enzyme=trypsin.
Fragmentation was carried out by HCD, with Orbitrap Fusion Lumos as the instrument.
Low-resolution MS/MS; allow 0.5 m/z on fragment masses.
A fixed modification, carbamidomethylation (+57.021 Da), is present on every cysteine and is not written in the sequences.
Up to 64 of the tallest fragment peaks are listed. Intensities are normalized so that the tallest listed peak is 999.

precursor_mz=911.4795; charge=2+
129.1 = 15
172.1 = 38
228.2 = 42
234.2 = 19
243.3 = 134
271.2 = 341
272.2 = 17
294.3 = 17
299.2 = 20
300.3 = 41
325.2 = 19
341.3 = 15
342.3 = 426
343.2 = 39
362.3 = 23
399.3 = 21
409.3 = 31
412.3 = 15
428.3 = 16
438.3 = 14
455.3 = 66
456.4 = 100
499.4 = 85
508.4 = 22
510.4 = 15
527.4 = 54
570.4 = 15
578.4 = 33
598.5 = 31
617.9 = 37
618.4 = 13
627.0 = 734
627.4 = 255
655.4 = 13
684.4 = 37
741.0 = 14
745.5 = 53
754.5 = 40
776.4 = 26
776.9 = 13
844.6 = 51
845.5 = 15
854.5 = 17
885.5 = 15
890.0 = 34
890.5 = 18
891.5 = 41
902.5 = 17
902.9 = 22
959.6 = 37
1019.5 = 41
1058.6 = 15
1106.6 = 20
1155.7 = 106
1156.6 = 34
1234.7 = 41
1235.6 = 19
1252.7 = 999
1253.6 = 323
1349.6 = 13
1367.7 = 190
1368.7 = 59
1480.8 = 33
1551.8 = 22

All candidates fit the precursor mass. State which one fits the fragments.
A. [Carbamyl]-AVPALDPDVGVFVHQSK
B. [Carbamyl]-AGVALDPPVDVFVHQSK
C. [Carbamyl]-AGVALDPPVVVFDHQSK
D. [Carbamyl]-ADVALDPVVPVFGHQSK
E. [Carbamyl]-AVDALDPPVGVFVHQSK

(B)

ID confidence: very likely, 85%
Fragment matches:
234.2	y2
362.3	y3
499.4	y4
598.5	y5
745.5	y6
844.6	y7
959.6	y8
1155.7	y10
578.4	y10(2+)
1252.7	y11
627.0	y11(2+)
1367.7	y12
684.4	y12(2+)
1480.8	y13
1551.8	y14
776.4	y14(2+)
172.1	b2
271.2	b3
342.3	b4
455.3	b5
570.4	b6
129.1	y1-H2O
1234.7	y11-H2O
617.9	y11-H2O(2+)
243.3	a3
1156.6	y10 13C
1253.6	y11 13C
1368.7	y12 13C